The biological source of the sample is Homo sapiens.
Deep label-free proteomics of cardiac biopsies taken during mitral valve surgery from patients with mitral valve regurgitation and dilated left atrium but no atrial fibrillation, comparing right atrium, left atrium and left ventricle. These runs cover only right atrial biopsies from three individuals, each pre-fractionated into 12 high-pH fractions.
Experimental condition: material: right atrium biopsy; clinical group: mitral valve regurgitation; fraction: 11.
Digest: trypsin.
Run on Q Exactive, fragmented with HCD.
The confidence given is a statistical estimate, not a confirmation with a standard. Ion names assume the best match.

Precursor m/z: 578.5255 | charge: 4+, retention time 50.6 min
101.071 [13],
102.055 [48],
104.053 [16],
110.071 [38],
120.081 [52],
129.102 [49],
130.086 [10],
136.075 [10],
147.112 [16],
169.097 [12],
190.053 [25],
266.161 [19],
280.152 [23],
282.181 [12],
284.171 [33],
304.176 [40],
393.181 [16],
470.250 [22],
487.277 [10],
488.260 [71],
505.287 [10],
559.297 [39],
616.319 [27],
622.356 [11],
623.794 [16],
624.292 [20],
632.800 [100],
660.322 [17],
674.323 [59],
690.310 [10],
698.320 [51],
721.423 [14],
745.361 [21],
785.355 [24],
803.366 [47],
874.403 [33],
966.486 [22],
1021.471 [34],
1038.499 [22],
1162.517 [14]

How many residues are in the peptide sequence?
It has 19 residues.

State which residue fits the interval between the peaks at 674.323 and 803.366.
The two peaks differ by 129.043; this matches glutamate (E), residue mass 129.043.

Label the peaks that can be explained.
{"147.112": "y1", "284.171": "y2", "559.297": "y5", "280.152": "y5^2+", "674.323": "y6", "803.366": "y7", "1162.517": "y10", "304.176": "b2", "488.260": "b4", "616.319": "b5", "745.361": "b6", "874.403": "b7", "1021.471": "b8", "632.800": "b10^2+", "698.320": "b11^2+", "129.102": "y1-H2O", "130.086": "y1-NH3", "266.161": "y2-H2O", "785.355": "y7-H2O", "393.181": "y7-H2O^2+", "470.250": "b4-H2O", "623.794": "b10-H2O^2+", "624.292": "b10-NH3^2+", "101.071": "immonium Q", "102.055": "immonium E", "104.053": "immonium M", "110.071": "immonium H", "120.081": "immonium F"}

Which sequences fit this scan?
RFPSQEEFKDMIEDAGFHK [firm, 99%]

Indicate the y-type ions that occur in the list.
y1, y2, y5, y6, y7 and y10.

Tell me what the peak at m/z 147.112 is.
What appears at m/z 147.112 is y1, namely the last residue (K), charge 1+.

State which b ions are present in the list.
b2, b4, b5, b6, b7, b8, b10 and b11.

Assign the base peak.
For m/z 632.800, the assignment is b10^2+: the first 10 residues (RFPSQEEFKD), charge 2+.